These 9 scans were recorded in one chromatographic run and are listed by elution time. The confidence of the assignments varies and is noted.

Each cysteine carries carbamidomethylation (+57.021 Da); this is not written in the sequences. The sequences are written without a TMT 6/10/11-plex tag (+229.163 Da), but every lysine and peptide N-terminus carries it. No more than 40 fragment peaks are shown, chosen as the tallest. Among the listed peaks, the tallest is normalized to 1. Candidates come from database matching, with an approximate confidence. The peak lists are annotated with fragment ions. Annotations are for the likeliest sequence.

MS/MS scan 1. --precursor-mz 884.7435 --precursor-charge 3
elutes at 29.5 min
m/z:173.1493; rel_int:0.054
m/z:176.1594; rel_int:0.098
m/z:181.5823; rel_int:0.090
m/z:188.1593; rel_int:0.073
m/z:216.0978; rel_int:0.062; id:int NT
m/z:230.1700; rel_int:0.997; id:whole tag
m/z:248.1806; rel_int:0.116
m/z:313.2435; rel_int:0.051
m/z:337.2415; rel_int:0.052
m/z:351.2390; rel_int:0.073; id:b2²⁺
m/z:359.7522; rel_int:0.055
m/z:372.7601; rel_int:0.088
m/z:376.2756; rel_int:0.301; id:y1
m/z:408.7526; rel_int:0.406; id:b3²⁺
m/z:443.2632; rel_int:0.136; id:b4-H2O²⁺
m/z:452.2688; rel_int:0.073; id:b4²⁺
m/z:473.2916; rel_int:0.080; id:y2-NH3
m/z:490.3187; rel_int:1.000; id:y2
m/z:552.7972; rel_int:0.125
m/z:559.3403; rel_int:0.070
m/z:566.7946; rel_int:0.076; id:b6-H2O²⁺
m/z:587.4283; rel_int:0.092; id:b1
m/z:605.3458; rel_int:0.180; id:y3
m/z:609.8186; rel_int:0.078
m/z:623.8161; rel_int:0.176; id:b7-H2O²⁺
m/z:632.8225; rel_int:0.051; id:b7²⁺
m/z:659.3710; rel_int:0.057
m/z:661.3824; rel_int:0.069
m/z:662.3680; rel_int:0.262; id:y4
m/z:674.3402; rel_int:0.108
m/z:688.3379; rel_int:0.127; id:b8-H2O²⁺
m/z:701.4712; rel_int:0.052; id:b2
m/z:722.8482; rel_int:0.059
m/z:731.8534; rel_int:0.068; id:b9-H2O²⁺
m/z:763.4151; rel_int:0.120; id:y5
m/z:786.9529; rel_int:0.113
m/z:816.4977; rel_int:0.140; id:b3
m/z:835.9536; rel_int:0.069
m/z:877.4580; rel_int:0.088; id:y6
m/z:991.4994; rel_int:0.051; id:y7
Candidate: KNDSSCNEST[Phospho]NNTGN[Deamidated]NK, 0.60; or anything else, 0.40
Measured neutral mass: 2651.209 Da

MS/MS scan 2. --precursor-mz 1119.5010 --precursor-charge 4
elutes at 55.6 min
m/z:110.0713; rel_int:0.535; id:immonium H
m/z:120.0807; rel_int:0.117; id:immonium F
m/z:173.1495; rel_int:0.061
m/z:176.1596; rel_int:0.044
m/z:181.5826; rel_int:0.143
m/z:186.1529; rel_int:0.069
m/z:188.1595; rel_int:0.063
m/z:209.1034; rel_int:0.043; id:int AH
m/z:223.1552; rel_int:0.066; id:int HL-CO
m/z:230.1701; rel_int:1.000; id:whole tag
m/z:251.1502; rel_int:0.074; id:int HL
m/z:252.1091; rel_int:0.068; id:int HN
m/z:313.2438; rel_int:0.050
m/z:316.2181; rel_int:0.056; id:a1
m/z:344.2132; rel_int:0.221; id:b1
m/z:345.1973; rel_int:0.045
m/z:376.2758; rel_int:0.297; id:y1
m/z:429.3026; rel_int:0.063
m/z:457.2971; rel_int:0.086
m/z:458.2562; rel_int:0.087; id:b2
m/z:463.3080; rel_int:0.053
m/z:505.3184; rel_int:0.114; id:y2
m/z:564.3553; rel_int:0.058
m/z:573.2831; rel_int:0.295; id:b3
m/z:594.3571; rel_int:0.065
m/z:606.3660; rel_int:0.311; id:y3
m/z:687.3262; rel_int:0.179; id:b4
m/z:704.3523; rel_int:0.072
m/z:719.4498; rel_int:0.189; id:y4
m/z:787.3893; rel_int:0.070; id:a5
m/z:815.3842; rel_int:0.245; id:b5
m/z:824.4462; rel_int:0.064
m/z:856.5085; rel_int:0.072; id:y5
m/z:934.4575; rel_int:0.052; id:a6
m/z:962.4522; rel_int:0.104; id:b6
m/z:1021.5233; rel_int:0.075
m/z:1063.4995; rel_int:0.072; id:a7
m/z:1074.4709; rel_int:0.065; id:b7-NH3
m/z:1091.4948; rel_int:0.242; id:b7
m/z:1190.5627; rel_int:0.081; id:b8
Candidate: NNDNQFEVHNNDNDDDKNQYEEDS[Phospho]NAHLTEK as its M+2 isotope, 0.60; or NNDNQFEVHNNDNDDDKNQY[Phospho]EEDSNAHLTEK as its M+2 isotope, 0.25; or anything else, 0.15
Localization is not certain.
Measured neutral mass: 4473.975 Da (M+2 peak)

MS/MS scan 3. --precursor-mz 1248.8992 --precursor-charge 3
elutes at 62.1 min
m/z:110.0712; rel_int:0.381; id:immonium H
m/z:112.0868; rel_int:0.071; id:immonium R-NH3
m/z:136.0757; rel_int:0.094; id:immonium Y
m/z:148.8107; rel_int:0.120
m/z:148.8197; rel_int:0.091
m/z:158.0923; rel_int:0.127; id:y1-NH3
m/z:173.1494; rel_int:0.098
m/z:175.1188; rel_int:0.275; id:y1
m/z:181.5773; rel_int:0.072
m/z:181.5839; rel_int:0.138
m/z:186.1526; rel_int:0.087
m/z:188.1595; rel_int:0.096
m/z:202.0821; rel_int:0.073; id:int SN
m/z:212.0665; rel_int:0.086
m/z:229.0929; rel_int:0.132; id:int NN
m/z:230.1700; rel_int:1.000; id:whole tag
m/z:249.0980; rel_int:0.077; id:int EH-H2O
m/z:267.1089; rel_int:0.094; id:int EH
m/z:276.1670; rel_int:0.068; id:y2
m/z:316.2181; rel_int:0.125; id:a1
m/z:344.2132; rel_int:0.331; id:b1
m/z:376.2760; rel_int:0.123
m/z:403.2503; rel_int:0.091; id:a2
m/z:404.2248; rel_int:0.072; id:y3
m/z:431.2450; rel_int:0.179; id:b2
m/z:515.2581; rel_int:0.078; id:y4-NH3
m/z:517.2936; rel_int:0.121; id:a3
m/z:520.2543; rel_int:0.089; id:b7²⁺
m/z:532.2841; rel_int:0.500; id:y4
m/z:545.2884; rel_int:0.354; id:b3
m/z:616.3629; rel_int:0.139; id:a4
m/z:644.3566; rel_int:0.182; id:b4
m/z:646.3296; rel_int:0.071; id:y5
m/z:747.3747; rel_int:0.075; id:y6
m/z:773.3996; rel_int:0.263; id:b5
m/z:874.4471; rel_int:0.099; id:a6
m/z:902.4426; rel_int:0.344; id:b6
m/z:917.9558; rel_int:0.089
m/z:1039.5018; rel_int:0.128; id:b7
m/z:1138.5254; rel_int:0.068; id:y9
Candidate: NSNVEEHLRNNS[Phospho]IDMNNSNINNYTNQQTR as its M+2 isotope, 0.45; or NSNVEEHLRNNSIDMNNS[Phospho]NINNYTNQQTR as its M+2 isotope, 0.45
Localization is not certain.
Measured neutral mass: 3743.676 Da (M+2 peak)

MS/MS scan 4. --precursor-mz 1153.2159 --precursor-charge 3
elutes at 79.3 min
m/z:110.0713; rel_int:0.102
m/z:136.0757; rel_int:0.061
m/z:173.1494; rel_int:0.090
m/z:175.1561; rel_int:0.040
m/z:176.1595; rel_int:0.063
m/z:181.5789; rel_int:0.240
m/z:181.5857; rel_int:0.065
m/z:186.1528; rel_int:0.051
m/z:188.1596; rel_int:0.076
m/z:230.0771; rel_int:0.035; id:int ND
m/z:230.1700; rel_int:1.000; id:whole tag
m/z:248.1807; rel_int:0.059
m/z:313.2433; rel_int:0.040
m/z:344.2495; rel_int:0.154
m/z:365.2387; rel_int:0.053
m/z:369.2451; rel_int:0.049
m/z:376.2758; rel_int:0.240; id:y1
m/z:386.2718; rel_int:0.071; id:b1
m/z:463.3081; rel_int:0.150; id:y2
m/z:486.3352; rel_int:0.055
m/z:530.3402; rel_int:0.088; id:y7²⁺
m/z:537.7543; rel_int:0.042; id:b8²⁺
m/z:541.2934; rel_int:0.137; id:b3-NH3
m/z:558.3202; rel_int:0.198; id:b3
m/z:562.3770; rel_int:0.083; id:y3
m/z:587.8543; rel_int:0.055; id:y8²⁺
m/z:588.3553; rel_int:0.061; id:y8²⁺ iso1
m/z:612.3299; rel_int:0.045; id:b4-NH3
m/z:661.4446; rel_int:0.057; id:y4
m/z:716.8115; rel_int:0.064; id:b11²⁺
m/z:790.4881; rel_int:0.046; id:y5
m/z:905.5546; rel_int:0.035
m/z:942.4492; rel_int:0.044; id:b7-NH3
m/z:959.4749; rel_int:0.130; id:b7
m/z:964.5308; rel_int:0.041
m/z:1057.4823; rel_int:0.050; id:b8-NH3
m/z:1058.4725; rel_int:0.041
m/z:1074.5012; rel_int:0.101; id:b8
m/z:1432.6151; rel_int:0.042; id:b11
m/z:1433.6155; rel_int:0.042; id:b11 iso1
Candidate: RGDATNDDNEDNIINS[Phospho]NDDRLEVVSK as its M+1 isotope, 0.85; or anything else, 0.15
PTMs: phosphorylation on S16
Elemental formula: C131[13C]8H229N40[15N]2O58P
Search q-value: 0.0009
Measured neutral mass: 3456.626 Da (M+1 peak)

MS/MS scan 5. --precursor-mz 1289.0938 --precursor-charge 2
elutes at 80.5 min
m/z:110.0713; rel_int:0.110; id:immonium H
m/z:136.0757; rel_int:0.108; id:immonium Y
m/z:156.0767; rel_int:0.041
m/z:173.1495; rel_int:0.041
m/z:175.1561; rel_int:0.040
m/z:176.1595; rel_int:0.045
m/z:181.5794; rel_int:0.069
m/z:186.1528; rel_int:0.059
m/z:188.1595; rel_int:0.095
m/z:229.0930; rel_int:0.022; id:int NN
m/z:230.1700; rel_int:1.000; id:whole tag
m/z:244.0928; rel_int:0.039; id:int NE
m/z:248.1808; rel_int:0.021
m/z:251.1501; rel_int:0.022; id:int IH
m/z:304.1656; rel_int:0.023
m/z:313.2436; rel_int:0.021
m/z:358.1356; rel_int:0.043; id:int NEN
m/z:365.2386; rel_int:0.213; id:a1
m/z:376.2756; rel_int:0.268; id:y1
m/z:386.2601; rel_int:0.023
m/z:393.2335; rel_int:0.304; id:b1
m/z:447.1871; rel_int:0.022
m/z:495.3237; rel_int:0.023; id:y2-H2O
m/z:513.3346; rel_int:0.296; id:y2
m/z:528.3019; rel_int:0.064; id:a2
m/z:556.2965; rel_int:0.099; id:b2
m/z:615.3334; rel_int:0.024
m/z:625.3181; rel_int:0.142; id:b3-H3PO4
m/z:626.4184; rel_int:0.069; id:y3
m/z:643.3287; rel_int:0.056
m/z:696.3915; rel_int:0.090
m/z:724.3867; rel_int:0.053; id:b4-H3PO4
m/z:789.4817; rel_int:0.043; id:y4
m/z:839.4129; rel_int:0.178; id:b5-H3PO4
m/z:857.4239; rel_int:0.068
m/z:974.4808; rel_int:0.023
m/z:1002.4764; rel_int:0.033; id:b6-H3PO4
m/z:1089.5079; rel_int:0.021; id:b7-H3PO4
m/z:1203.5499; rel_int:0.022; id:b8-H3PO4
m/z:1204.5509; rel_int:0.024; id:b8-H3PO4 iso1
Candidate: YYS[Phospho]VDYSNENNEYIHK as its M+1 isotope, 0.60; or YYSVDYS[Phospho]NENNEYIHK as its M+1 isotope, 0.35
Localization is not certain.
Measured neutral mass: 2576.173 Da (M+1 peak)

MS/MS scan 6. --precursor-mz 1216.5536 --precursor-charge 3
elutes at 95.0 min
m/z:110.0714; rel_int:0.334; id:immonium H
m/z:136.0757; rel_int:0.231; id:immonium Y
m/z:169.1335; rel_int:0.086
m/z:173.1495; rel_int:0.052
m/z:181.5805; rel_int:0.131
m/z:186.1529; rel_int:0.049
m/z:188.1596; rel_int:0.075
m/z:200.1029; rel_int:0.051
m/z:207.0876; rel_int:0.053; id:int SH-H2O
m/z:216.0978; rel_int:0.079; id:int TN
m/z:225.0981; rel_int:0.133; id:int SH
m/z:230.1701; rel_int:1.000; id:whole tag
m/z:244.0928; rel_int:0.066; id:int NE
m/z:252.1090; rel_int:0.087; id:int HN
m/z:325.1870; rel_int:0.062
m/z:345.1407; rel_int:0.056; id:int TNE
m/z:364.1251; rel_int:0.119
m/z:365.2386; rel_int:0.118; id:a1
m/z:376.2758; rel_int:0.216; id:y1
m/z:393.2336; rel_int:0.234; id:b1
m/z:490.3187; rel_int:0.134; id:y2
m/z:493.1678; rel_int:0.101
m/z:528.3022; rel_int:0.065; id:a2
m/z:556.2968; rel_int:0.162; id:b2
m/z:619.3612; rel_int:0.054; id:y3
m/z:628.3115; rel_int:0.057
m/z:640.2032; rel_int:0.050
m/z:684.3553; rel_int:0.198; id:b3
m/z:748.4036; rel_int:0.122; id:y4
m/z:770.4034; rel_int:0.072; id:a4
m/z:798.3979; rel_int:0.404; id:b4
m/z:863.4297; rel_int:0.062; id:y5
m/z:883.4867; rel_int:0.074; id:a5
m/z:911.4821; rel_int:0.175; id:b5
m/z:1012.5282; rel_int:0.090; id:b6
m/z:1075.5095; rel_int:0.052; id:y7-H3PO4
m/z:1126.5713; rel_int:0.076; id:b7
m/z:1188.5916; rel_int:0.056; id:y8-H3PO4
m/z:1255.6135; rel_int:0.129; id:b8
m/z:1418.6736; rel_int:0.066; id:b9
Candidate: YYQNITNEYVSHNNYNDIT[Phospho]EDEENK, 0.85; or anything else, 0.15
PTMs: phosphorylation on T19
Elemental formula: C149[13C]8H230N37[15N]2O59P
Measured neutral mass: 3646.639 Da

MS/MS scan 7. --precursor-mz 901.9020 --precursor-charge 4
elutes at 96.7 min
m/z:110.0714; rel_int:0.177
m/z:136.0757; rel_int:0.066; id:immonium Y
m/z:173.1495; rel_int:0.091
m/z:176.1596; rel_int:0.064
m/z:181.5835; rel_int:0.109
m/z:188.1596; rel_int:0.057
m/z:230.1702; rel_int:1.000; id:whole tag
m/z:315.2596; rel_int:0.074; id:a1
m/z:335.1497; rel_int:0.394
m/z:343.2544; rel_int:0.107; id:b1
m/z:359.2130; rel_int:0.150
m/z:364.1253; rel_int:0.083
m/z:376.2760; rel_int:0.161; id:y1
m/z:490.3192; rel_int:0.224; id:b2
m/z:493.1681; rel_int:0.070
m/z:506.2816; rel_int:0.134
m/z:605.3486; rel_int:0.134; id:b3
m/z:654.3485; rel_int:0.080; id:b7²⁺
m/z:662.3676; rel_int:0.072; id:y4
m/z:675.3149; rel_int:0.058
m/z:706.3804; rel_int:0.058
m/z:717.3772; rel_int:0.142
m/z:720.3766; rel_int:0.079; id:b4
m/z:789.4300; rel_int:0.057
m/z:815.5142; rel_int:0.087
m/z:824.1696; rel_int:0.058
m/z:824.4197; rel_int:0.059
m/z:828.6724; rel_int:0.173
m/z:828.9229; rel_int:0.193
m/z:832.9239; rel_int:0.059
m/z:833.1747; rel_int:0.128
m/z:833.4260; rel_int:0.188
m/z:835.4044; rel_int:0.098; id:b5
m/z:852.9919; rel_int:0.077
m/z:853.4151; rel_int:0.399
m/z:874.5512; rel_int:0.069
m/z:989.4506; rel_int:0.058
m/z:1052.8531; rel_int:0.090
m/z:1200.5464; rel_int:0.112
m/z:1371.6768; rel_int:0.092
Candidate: IFDDDKDT[Phospho]NYS[Phospho]S[Phospho]EENNKGDNK, 0.30; or IFDDDKDTNY[Phospho]S[Phospho]S[Phospho]EENNKGDNK, 0.25; or IFDDDKDT[Phospho]NY[Phospho]S[Phospho]SEENNKGDNK, 0.15; or IFDDDKDT[Phospho]NY[Phospho]SS[Phospho]EENNKGDNK, 0.15; or anything else, 0.15
Localization is not certain.
Measured neutral mass: 3603.579 Da

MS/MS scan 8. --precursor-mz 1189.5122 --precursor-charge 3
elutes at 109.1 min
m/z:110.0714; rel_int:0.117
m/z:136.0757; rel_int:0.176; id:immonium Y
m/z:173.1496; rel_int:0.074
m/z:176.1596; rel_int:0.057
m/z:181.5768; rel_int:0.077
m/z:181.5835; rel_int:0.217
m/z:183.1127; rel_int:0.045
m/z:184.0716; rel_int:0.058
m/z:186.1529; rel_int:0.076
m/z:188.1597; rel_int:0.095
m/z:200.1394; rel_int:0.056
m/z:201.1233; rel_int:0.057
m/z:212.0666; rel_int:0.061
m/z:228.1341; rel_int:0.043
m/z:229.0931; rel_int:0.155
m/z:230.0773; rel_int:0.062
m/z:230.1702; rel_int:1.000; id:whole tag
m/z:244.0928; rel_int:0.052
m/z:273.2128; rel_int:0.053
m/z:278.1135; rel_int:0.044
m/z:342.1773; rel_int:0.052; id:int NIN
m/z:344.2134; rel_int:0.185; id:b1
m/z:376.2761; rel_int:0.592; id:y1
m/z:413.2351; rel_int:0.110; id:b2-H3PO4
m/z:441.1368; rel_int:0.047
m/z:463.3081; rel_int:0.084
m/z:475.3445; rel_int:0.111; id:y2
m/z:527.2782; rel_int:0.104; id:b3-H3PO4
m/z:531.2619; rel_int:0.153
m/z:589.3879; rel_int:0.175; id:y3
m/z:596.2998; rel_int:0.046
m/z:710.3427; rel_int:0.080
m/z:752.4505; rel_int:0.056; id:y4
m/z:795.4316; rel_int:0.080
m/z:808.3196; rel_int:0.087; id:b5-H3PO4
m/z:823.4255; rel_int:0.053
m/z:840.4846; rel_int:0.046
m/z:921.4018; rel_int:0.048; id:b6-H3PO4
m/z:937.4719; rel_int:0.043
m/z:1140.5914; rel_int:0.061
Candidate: NS[Phospho]NS[Phospho]NINNNDINNIYNECDNSYNVK as its M+2 isotope, 0.75; or anything else, 0.25
Measured neutral mass: 3565.515 Da (M+2 peak)

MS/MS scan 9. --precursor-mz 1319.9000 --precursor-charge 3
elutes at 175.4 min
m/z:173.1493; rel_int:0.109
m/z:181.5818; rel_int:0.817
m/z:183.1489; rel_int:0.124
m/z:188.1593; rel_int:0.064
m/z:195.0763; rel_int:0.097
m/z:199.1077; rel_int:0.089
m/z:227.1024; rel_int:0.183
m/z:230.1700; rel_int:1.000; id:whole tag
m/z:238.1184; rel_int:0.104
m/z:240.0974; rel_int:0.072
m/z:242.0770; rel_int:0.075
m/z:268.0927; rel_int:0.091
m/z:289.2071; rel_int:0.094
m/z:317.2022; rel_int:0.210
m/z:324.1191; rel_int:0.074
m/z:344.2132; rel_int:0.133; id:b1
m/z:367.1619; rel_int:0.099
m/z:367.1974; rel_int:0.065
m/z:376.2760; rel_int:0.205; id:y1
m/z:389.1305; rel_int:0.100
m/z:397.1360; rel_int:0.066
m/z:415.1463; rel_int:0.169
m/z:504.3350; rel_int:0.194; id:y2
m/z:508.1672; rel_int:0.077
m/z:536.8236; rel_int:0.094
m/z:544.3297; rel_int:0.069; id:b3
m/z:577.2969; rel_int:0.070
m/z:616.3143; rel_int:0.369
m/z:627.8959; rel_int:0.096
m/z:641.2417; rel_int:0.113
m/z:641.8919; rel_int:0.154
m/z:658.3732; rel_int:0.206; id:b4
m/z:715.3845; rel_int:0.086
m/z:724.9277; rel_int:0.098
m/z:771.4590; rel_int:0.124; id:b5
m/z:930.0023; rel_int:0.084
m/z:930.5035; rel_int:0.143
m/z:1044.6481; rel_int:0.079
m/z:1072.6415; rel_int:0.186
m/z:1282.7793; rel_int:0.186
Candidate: NLSNLLS[Phospho]LYNS[Phospho]SEDEAEEQVNNEY[Phospho]NDQK, 0.15; or NLSNLLS[Phospho]LYNSS[Phospho]EDEAEEQVNNEY[Phospho]NDQK, 0.10; or NLSNLLS[Phospho]LY[Phospho]NSSEDEAEEQVNNEY[Phospho]NDQK, 0.10; or NLSNLLS[Phospho]LYNS[Phospho]S[Phospho]EDEAEEQVNNEYNDQK, 0.05; or anything else, 0.60
Localization is not certain.
Measured neutral mass: 3956.678 Da

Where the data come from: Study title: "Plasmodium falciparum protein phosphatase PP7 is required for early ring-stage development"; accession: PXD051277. Species sampled: Plasmodium falciparum 3D7. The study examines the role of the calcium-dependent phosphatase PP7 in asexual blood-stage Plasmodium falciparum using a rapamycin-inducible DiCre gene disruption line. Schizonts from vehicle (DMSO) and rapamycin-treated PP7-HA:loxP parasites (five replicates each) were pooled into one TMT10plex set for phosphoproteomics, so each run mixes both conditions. Saponin-lysed schizont pellets, urea lysis, LysC/trypsin digestion, TMT10plex labelling and pooling, SMOAC (TiO2 then Fe-NTA) phosphopeptide enrichment, basic reversed-phase fractionation; Orbitrap Eclipse with HCD MS2 or SPS-MS3 acquisition. Conditions of this sample: strain: 3D7 DiCre PP7-HA:loxP; material: schizonts (saponin-lysed parasite pellet); medium: RPMI 1640 with Albumax II in human erythrocytes; extract: SMOAC phosphopeptide enrichment, basic reversed-phase fractionation; tmt channels: vehicle (DMSO) vs rapamycin-induced PP7 disruption, 5 each; fraction: fraction 4. The protein sample was treated with trypsin for digestion. Fragment spectra were generated by HCD and measured on Orbitrap Eclipse.